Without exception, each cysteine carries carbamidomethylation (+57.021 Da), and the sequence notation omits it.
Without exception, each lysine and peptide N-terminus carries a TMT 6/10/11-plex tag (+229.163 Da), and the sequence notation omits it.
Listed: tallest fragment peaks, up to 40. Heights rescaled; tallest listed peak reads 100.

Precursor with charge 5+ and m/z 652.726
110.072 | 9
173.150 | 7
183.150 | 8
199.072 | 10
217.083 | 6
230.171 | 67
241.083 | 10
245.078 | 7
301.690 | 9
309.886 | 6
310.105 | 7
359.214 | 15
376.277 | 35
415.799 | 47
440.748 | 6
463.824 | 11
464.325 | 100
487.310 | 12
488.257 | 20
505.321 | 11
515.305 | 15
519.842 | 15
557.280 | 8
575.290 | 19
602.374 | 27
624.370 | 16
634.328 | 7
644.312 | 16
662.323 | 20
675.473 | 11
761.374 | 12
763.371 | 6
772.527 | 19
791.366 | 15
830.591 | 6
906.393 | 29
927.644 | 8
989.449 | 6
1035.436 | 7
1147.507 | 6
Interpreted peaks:
m/z 464.325: y4^2
m/z 230.171: tag ion
m/z 415.799: y3^2
m/z 376.277: y1
m/z 906.393: b6
m/z 662.323: b4
m/z 488.257: b2
m/z 575.290: b3
m/z 644.312: b4-18
m/z 519.842: y5-17^2
m/z 359.214: b1
m/z 791.366: b5
m/z 761.374: b9^2
m/z 487.310: EK internal
m/z 199.072: ES-18 internal
m/z 557.280: b3-18
m/z 927.644: y4
m/z 634.328: a4
m/z 1035.436: b7
m/z 245.078: ED internal
m/z 763.371: a5
m/z 309.886: y4^3
m/z 989.449: b13-98^2
m/z 217.083: ES internal
m/z 830.591: y3
Matches:
#1 EESSEDEEKES[Phospho]EEEQPPKK (prob. 99%)
Modifications: phosphorylation on S11
Chemical formula: C123[13C]16H224N27[15N]4O55P
Theoretical neutral mass: 3258.5840 Da
Intensity explained: 75%
Species: Mus musculus

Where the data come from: Sample from Mus musculus. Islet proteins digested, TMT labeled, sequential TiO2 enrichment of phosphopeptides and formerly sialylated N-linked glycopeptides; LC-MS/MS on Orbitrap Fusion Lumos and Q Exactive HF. Experimental condition: strain: C57BL/6J; material: pancreatic islets.